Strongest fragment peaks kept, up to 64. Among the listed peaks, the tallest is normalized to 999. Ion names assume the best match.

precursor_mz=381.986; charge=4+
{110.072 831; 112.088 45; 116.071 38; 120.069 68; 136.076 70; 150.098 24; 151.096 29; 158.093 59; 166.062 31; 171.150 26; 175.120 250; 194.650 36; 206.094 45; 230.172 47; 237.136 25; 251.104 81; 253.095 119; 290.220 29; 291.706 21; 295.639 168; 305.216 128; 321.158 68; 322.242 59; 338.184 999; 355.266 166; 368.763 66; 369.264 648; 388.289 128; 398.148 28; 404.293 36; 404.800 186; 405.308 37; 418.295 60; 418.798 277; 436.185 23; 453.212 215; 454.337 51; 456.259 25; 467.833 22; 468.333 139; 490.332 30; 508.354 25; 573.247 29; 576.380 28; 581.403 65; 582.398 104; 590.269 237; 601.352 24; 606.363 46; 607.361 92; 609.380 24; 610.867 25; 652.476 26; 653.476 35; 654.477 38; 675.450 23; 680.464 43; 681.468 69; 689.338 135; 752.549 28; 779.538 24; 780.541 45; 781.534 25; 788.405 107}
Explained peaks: [(175.120, "y1 +R"), (338.184, "y2 +Y"), (453.212, "y3 +D"), (590.269, "y4 +H"), (295.639, "y4^2"), (689.338, "y5 +V"), (788.405, "y6 +V"), (369.264, "b1^2 +(tmtpro)-K(tmtpro)"), (418.798, "b2^2 +V"), (468.333, "b3^2 +V"), (158.093, "y1-NH3"), (321.158, "y2-NH3"), (436.185, "y3-NH3"), (573.247, "y4-NH3"), (237.136, "int. VH"), (253.095, "int. HD"), (110.072, "immonium H"), (112.088, "immonium R-NH3"), (136.076, "immonium Y"), (305.216, "intact tag")]
Top candidate: (tmtpro)-K(tmtpro)VVHDYR
Match confidence: 99%
Close rivals: none in contention
Calculated mass: 1523.9069 Da
Intensity explained: 68%
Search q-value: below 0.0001
Measured neutral mass: 1523.915 Da
Order not fixed by the main ion series: none

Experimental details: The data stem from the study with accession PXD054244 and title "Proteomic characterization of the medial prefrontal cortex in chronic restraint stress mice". Material from Mus musculus was analysed. Recorded for this sample: material: medial prefrontal cortex. Enzyme: trypsin. The instrument was Orbitrap Fusion Lumos.